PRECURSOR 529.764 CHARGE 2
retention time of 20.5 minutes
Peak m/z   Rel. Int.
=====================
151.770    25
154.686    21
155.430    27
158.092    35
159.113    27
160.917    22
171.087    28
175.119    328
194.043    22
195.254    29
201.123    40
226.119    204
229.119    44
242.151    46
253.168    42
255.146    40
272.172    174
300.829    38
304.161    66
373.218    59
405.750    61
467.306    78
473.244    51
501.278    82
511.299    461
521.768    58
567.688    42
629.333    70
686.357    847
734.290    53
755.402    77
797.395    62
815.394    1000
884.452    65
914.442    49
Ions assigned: 175.12 y(1) +R, 272.17 y(2) +P, 373.22 y(3) +T, 501.28 y(4) +Q, 629.33 y(5) +Q, 686.36 y(6) +G, 815.39 y(7) +E, 158.09 y(1)-17, 255.15 y(2)-17, 797.40 y(7)-18, 226.12 b(3)-18, 201.12 internal-VE-28, 229.12 internal-VE
Peptide matches: {"GSVEGQQTPR": 0.99}
Calculated mass: 1057.5152 Da

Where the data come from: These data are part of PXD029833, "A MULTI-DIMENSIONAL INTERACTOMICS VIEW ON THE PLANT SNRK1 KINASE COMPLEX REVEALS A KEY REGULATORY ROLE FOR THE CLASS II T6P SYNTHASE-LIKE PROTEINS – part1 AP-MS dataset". Biological source: Arabidopsis thaliana. Peptides were produced with trypsin as the protease.